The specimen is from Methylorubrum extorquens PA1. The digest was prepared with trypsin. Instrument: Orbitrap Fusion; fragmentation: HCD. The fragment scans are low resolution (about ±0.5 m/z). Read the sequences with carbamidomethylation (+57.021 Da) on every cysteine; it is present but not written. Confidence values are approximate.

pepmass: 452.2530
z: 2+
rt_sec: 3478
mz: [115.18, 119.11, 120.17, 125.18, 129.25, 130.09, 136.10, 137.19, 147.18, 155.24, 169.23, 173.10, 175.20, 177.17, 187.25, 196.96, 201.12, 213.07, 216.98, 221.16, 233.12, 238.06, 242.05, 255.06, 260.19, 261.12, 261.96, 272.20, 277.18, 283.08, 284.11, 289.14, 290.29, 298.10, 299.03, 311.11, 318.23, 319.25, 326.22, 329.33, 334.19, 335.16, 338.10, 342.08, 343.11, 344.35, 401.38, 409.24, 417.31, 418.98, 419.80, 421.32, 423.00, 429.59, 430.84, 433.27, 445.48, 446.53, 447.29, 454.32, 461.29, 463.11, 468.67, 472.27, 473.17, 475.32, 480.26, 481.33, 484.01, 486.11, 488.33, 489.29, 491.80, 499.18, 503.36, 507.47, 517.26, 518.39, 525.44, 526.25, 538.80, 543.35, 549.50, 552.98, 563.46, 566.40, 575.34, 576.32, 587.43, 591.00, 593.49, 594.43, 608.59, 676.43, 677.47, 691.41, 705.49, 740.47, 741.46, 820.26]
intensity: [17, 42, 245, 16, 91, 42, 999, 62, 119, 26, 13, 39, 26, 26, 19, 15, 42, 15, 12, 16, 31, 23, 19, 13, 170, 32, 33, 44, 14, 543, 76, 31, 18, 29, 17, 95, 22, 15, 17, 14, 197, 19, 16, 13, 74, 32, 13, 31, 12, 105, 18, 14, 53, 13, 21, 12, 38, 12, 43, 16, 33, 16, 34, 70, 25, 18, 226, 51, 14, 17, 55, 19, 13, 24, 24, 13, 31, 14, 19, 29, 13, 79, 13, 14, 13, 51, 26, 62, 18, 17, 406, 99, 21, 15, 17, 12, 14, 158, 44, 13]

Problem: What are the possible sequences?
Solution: YFIGYLK
Confidence: 99%

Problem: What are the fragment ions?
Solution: y(1) = 147.18 | y(2) = 260.19 | y(4) = 480.26 | y(5) = 593.49 | y(6) = 740.47 | b(2) = 311.11 | y(1)-H2O = 129.25 | y(5)-H2O = 575.34 | y(5)-NH3 = 576.32 | a(2) = 283.08 | F immonium = 120.17 | y(5) isotope = 594.43 | y(6) isotope = 741.46

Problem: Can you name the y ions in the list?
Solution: y1, y2, y4, y5 and y6.

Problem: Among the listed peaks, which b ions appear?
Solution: b2.